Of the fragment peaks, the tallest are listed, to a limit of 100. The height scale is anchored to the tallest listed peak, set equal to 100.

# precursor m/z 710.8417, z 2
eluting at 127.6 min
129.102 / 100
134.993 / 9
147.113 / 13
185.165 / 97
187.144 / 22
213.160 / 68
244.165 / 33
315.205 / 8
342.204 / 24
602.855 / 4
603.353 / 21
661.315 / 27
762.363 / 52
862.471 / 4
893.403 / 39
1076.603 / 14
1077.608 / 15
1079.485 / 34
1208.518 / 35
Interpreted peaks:
  129.102 y1-H2O
  185.165 a2
  213.160 b2
  762.363 y7
  893.403 y8
  1208.518 y10
  1079.485 y9
  661.315 y6
  342.204 b3
  147.113 y1
Peptide call: LVEWMTGEEAQK, almost certain
Calculated monoisotopic mass: 1419.6704 Da | Backbone bonds with an ion: 6 of 11 | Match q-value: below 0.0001 | From protein: Iron(III) iron ABC transporter, periplasmic iron-binding protein (fbpA, Q88CI5) | Species: Pseudomonas putida | Precursor neutral mass: 1419.669 Da | Stretches of unproven order: L1-V2, G7-Q11

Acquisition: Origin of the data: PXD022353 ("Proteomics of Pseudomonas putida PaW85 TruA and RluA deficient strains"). Species sampled: Pseudomonas putida KT2440. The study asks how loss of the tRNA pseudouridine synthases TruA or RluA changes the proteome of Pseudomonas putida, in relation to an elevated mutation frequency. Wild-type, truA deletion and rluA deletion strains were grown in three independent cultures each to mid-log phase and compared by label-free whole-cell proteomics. Recorded for this sample: strain: PaW85 (KT2440 isogenic); material: whole cells; genotype: wild type; medium: M9 glucose + casamino acids; time: mid-log phase. The protease here was trypsin. Which instrument? LTQ Orbitrap XL.